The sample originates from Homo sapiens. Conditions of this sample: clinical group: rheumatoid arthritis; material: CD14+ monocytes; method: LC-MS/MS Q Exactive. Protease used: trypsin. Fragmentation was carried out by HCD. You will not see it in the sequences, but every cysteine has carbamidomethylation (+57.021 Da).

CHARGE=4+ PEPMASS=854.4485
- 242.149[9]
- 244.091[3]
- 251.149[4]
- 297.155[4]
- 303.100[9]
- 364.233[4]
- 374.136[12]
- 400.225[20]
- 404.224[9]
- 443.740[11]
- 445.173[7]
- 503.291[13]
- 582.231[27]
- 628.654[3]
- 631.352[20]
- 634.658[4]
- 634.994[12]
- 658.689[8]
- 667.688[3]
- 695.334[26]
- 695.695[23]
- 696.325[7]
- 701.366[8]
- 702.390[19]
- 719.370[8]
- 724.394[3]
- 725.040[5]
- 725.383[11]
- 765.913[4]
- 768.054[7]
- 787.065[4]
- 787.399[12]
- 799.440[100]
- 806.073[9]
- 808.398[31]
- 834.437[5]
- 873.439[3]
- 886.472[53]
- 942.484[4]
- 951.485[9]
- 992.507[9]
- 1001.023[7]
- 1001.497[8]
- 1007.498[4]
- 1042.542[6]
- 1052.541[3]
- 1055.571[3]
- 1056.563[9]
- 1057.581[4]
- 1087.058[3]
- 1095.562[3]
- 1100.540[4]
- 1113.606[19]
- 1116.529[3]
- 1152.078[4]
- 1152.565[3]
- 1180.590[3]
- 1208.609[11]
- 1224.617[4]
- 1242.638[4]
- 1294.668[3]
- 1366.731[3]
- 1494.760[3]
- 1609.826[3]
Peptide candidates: {"[Acetyl]-MEAAHLLPAADVLRHFSVTAEGGLSPAQVTGAR": "99%"}
Theoretical neutral mass: 3413.7514 Da | Precursor error: +3.9 ppm | Matched intensity: 74% | Protein: Sarcoplasmic/endoplasmic reticulum calcium ATPase 3 (ATP2A3, Q93084) | Protein positions: 1-33 | Measured neutral mass: 3413.765 Da
Peak assignments:
404.22	y4
503.29	y5
631.35	y6
702.39	y7
799.44	y8
400.23	y8^2+
886.47	y9
443.74	y9^2+
1056.56	y11
1113.61	y12
1242.64	y13
303.10	b2
374.14	b3
445.17	b4
582.23	b5
808.40	b7
765.91	b14^2+
834.44	b15^2+
951.49	b17^2+
634.66	b17^3+
1001.02	b18^2+
667.69	b18^3+
701.37	b19^3+
1087.06	b20^2+
725.04	b20^3+
768.05	b21^3+
787.07	b22^3+
1208.61	b23^2+
806.07	b23^3+
1224.62	y13-H2O
942.48	b17-H2O^2+
992.51	b18-NH3^2+
1042.54	b19-H2O^2+
244.09	EGG internal
251.15	HL internal
297.16	PAQ internal
364.23	HLL internal
787.40	b22^3+ isotope